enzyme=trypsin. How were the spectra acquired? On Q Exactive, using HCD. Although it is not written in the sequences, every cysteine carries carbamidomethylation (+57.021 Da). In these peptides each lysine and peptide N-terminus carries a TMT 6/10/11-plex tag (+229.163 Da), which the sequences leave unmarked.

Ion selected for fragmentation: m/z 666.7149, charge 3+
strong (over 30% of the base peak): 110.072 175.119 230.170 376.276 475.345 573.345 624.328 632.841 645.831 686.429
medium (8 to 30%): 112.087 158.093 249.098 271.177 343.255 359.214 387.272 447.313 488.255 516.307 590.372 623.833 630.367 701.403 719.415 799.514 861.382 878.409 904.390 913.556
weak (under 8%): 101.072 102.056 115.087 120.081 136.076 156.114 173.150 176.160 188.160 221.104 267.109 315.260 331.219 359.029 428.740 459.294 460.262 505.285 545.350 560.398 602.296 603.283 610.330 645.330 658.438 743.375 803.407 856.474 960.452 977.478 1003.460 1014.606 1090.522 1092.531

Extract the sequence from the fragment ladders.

The precursor sits at m/z 666.7149 with charge 3+, so the neutral mass is 1997.123 Da.

Series: y; read from: C-terminus; start: water plus a proton (19.018):
y1 376.276: +357.258 = K(+229.16)
y2 475.345: +99.069 = V
y3 590.372: +115.027 = maybe D
y4 719.415: +129.043 = E
y5 856.474: +137.059 = H
Delta mass, final y ion to intact peptide (MH+): 1141.66 = an unresolved gap

b ladder as read from the N-terminus, with a proton (1.007) as the base:
b1 343.255: +342.248 = L/I with the terminal +229.16
b3 573.345: +230.090 = a gap that could be E + T, or M + V
b4 686.429: +113.084 = L/I
b5 799.514: +113.085 = L/I
b6 913.556: +114.042 = N
b7 1014.606: +101.050 = T

Given the precursor mass, the b ion at 1014.606 and the y ion at 856.474 break bonds that are 128.06 apart: Q

Reading, N- to C-terminus: L{230.090}LLNTQHE{115.027}VK (unresolved stretches are given as masses). Read L as L or I.

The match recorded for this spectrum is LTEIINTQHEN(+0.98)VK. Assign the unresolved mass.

Gap 230.090 -> TE (230.090)
Gap 115.027 -> N(+0.98) (115.027)
Whole peptide: calculated 1997.120 Da, measured 1997.123.

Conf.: 0.99
Peaks accounted for: {"immonium Q": 101.072, "immonium E": 102.056, "immonium H": 110.072, "cleaved tag": 230.170, "a1": 315.260, "b1": 343.255, "y1": 376.276, "y5²⁺": 428.740, "y2": 475.345, "a3": 545.350, "b3": 573.345, "y3": 590.372, "a4": 658.438, "b4": 686.429, "y4-H2O": 701.403, "y4": 719.415, "b5": 799.514, "y5": 856.474, "b6": 913.556, "b7": 1014.606}